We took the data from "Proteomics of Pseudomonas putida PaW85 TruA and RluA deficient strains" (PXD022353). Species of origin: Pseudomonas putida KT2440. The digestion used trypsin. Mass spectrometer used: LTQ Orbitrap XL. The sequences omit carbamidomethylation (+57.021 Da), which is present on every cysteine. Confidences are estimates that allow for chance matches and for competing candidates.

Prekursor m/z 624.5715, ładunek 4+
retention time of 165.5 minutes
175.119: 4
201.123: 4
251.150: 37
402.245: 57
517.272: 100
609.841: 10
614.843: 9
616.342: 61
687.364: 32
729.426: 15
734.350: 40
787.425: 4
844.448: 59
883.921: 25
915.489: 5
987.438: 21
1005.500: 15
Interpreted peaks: 175.119 y1, 201.123 internal LS, 251.150 b2, 402.245 y4, 517.272 y5, 616.342 y6, 729.426 y7, 734.350 b13++, 844.448 y8, 883.921 b16++, 915.489 y9
Proposed sequence: HLLSMKDNNQTANLADLVDAGVR
ID confidence: 0.90
Mods: none
Molecular formula: C104H175N33O36S
Mass error: -1.2 ppm
Backbone bonds with an ion: 9 of 22
From protein: Peptidase (ydcP, Q88H64)
Observed mass: 2494.257 Da
Stretches of unproven order: H1-L2, L3-N13, A20-V22